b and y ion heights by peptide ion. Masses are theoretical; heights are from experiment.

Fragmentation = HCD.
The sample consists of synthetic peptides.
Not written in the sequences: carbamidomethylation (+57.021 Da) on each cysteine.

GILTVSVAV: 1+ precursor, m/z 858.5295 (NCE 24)
284.197	115	b3
385.245	423	b4
474.292	307	y5
484.313	807	b5
571.345	692	b6
575.340	230	y6
670.413	999	b7
688.424	154	y7
741.451	884	b8

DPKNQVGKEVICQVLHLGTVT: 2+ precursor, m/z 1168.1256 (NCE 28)
341.182	10	b3
455.225	10	b4
490.287	10	y5
583.283	20	b5
627.346	70	y6
682.352	40	b6
740.430	30	y7
854.956	10	b15^2
867.468	10	b8
923.486	80	b16^2
980.028	110	b17^2
998.038	30	y18^2
1008.538	40	b18^2
1059.062	30	b19^2
1062.086	70	y19^2
1095.579	20	b10
1108.596	140	b20^2
1110.612	999	y20^2
1127.588	30	y10
1208.663	20	b11
1339.740	10	y12

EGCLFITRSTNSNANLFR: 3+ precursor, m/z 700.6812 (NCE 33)
175.119	100	y1
322.187	30	y2
347.102	200	b3
435.271	20	y3
549.314	40	y4
620.352	60	y5
640.329	70	y11^2
690.853	340	y12^2
734.394	50	y6
747.395	659	y13^2
820.929	999	y14^2
821.426	919	y7
877.471	370	y15^2
935.469	50	y8
957.486	60	y16^2
985.997	50	y17^2
1036.517	30	y9
1123.549	70	y10

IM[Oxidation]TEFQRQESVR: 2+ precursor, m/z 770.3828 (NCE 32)
175.119	999	y1
261.127	133	b2
361.219	666	y3
490.262	133	y4
525.278	733	y8^2
589.799	266	y9^2
618.321	266	y5
640.323	333	y10^2
1179.546	133	b9

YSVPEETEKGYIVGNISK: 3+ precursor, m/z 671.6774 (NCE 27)
147.113	20	y1
234.145	30	y2
251.103	120	b2
518.293	50	y5
617.362	50	y6
719.383	50	y13^2
730.446	30	y7
783.904	60	y14^2
832.430	999	y15^2
881.965	130	y16^2
925.481	90	y17^2
950.531	40	y9
1078.625	20	y10

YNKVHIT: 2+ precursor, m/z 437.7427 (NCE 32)
120.066	220	y1
233.150	260	y2
278.114	260	b2
321.672	270	b5^2
356.211	320	y6^2
370.208	909	y3
378.214	190	b6^2
469.277	220	y4
505.277	200	b4
597.372	360	y5
642.336	999	b5
711.415	509	y6

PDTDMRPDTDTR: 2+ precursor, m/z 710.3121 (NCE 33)
175.119	70	y1
213.087	30	b2
276.167	999	y2
429.162	40	b4
492.241	90	y4
496.235	290	y8^2
604.272	210	y10^2
661.786	20	y11^2
704.321	80	y6
716.303	190	b6
860.422	10	y7
928.383	100	b8
1144.458	480	b10
1245.505	20	b11

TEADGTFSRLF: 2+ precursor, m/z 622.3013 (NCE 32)
166.086	60	y1
231.098	789	b2
279.170	20	y2
302.135	100	b3
417.162	40	b4
435.271	50	y3
522.303	180	y4
669.372	320	y5
770.420	160	y6
827.441	689	y7
942.468	480	y8
965.432	30	b9
1013.505	999	y9
1078.516	10	b10
1142.548	40	y10

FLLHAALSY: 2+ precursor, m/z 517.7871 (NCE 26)
182.081	999	y1
261.160	90	b2
269.113	959	y2
327.192	20	b6^2
382.197	40	y3
383.734	20	b7^2
427.250	100	b8^2
511.303	70	b4
582.340	150	b5
653.377	559	b6
661.330	20	y6
766.461	889	b7
774.414	190	y7
853.493	719	b8
887.499	40	y8

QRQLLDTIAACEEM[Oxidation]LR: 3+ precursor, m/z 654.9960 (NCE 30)
175.119	218	y1
288.203	91	y2
377.714	54	b6^2
427.181	327	y6^2
428.238	545	b7^2
435.238	73	y3
462.699	145	y7^2
484.780	182	b8^2
520.298	236	b9^2
526.310	54	b4
564.281	272	y4
639.394	182	b5
693.324	490	y5
754.421	345	b6
853.354	690	y6
855.468	999	b7
924.391	745	y7
968.552	345	b8
995.428	926	y8
1039.589	236	b9
1110.627	91	b10